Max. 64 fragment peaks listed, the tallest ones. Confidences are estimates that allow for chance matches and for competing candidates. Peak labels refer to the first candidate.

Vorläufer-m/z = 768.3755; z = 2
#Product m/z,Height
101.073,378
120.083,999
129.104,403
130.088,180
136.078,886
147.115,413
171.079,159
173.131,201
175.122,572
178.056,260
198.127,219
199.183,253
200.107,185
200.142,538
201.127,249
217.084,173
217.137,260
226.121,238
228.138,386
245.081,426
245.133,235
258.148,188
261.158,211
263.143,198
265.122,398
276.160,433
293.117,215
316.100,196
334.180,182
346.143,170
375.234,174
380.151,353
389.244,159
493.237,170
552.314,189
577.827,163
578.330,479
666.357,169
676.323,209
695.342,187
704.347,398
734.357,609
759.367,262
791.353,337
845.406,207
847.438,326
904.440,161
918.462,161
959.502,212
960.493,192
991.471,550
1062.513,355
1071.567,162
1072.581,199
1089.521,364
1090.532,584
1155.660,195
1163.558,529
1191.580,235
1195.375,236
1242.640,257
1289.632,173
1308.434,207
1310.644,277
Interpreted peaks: y1 +K 147.115; y2 +E 276.160; y3 +V 375.234; y6 +ADD 676.323; y7 +D 791.353; y8 +I 904.440; y9 +S 991.471; y10 +A 1062.513; y11 +T 1163.558; y12 +F 1310.644; y13++ +P 704.347; b2 +[Carbamidomethyl]-AP 226.121; y1-H2O 129.104; y1-NH3 130.088; y2-H2O 258.148; y13-H2O++ 695.342; a1 101.073; a2 198.127; parent-H2O++ 759.367; F immonium 120.083
Possible sequences: {"[Carbamidomethyl]-APFTASIDADDVEK": "85%"}
Molecular formula: C66H102N16O26
Precursor error: +13.9 ppm
Intensity explained: 36%
Backbone bonds with an ion: 11 of 13
Protein's organism: Brochothrix thermosphacta
Neutral mass: 1534.736 Da
Stretches of unproven order: A9-D11

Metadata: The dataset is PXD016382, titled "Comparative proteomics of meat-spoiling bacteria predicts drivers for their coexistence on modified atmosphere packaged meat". The sample: material: bacterial cells; medium: meat simulation medium; time: exponential growth phase. The protease used was trypsin. Tandem mass spectra were obtained on Q Exactive HF-X by means of HCD fragmentation.